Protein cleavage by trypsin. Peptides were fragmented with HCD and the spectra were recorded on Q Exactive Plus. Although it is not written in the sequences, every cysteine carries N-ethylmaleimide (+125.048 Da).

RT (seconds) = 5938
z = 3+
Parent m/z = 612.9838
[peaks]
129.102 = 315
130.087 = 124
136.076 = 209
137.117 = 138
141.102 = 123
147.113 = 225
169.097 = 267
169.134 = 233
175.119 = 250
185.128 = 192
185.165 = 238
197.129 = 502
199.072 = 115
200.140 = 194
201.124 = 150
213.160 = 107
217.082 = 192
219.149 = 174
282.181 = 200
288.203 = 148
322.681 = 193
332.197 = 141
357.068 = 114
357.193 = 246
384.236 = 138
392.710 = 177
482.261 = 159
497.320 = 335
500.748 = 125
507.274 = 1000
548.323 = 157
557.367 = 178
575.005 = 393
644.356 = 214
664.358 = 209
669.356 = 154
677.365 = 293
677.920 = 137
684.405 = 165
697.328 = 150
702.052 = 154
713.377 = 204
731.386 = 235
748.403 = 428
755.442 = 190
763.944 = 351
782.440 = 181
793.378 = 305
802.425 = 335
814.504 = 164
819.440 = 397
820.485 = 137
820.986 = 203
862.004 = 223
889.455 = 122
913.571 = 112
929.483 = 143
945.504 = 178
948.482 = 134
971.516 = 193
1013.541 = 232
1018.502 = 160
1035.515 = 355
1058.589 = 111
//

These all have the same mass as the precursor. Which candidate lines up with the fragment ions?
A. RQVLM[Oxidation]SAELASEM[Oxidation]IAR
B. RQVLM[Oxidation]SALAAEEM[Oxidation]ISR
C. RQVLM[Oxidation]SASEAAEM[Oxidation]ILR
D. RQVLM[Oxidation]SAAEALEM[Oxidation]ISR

C, which is RQVLM[Oxidation]SASEAAEM[Oxidation]ILR. The counts of b and y ions that match are 9 for A, 8 for B, 16 for C and 8 for D.

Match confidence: high
Peak assignments:
175.12  y1
288.20  y2
322.68  b5++
357.19  b6-H2O++
384.24  b3
392.71  b7-H2O++
497.32  b4
500.75  b9-H2O++
548.32  y4
644.36  b5
677.37  y5
684.41  y6-CH4SO
713.38  b6-H2O
731.39  b6
748.40  y6
755.44  y7-CH4SO
802.43  b7
819.44  y7
889.46  b8
948.48  y8
971.52  y9-CH4SO
1018.50  b9
1035.52  y9